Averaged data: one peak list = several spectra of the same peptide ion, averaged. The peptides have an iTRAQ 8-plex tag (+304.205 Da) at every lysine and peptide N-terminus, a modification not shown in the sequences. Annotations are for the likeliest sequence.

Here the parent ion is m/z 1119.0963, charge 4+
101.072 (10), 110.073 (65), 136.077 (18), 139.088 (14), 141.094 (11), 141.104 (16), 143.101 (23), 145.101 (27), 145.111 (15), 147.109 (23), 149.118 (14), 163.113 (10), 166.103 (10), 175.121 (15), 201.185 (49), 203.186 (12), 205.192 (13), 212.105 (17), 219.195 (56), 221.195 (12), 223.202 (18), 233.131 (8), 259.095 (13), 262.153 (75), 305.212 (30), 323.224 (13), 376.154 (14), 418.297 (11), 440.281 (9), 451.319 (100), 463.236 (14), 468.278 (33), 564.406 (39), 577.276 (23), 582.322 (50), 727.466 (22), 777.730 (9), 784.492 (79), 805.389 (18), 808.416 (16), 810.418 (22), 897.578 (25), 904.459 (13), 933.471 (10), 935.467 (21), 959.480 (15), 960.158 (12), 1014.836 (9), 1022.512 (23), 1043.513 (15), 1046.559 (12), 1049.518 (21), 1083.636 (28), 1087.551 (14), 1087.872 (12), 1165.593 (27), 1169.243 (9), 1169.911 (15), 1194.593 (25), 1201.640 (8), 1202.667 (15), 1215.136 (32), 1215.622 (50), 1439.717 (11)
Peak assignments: 451.319 y1 +K; 564.406 y2 +I; 727.466 y3 +Y; 784.492 y4 +G; 897.578 y5 +L; 1083.636 y7 +DA; 1439.717 y23^2; 960.158 y23^3; 468.278 b1 +Y; 1165.593 b15^2; 1215.136 b16^2 +V; 810.418 b16^3; 935.467 b19^3 +PYD; 1169.243 b26^3; 440.281 a1; 376.154 int(PYD); 110.073 imm. H; 136.077 imm. Y; 305.212 intact tag; 1215.622 b16^2 isotope
Best candidate: YN(+0.98)PKVDTAPHSAFYEVPYDATTSLLDALGYIK
Match confidence: 90%
Modifications: deamidation on N2
Formula: C186[13C]21H314N45[15N]3O61
Calculated monoisotopic mass: 4472.3560 Da
Bonds covered: 12 of 31

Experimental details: Sample from Escherichia coli. Ion dissociation was performed by HCD.